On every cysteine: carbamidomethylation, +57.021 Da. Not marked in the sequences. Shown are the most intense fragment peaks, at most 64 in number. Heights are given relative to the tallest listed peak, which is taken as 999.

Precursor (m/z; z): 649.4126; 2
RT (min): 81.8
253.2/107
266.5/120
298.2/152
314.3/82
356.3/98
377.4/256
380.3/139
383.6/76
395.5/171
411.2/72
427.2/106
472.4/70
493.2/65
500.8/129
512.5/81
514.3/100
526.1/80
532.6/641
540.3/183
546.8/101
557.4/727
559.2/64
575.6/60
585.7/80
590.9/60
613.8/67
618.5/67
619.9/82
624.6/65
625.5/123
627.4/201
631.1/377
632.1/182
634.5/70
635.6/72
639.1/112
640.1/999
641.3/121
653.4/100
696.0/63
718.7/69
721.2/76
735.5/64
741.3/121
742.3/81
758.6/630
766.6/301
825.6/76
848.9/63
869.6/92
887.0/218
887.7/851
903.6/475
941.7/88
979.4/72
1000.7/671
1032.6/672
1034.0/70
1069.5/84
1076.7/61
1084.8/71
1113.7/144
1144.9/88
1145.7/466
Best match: ALLLEILHEIK[Label:13C(6)], 0.99
Molecular formula: C55[13C]6H106N14O16
Precursor mass error: -0.5 ppm
Share of listed intensity explained: 65%
Backbone bonds with an ion: 9 of 10
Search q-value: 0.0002
Protein match: ERO1-like protein alpha (Ero1a, Q8R180)
Residues whose order the peaks leave open: A1-L2
Peak assignments: 266.5 is y2 | 395.5 is y3 | 532.6 is y4 | 758.6 is y6 | 887.7 is y7 | 1000.7 is y8 | 1113.7 is y9 | 557.4 is y9^2+ | 298.2 is b3 | 411.2 is b4 | 540.3 is b5 | 653.4 is b6 | 766.6 is b7 | 903.6 is b8 | 1032.6 is b9 | 1145.7 is b10 | 514.3 is y4-H2O | 627.4 is y5-H2O | 869.6 is y7-H2O | 635.6 is b6-H2O | 640.1 is parent-H2O^2+

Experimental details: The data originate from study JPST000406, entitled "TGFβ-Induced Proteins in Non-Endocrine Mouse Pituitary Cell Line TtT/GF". Sample species: Mus musculus. Protease: trypsin. The instrument in this experiment was LTQ Orbitrap. Fragment tolerance: 0.5 m/z.